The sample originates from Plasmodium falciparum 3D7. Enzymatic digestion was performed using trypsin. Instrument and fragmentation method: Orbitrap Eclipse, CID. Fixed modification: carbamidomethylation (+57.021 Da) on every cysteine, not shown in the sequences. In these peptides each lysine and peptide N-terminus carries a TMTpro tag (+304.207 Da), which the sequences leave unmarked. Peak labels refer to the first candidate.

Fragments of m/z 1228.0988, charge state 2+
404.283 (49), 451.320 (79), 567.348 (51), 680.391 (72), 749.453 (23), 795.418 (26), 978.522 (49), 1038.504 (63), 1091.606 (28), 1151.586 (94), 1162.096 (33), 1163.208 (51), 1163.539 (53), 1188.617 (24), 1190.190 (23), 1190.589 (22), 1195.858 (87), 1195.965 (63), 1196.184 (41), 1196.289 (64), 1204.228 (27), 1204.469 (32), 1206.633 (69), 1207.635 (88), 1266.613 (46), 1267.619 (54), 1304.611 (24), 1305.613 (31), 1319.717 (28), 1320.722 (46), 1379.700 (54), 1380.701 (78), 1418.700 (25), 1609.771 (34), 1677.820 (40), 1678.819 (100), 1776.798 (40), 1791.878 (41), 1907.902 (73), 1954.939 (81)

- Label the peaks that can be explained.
  y1 +K at 451.320, y3 +ND at 680.391, y4 +D at 795.418, y6 +NE at 1038.504, y7 +I at 1151.586, y8 +D at 1266.613, y9 +I at 1379.700, b1 +V at 404.283, b2 +Y at 567.348, b8 at 1304.611, b4-H3PO4 at 749.453, b6-H3PO4 at 978.522, b7-H3PO4 at 1091.606, b8-H3PO4 at 1206.633, b9-H3PO4 at 1319.717, b12-H3PO4 at 1677.820, b13-H3PO4 at 1791.878, b8-H3PO4 M+1 at 1207.635, y8 M+1 at 1267.619, b8 M+1 at 1305.613, y9 M+1 at 1380.701

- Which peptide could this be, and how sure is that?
  VYLS(ph)NDIDINEDNDK (prob. 99%)

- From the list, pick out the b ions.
  b1, b2 and b8.

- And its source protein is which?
  Amino acid transporter, putative (PF3D7_1208400, Q8I5W4), residues 1204 to 1218.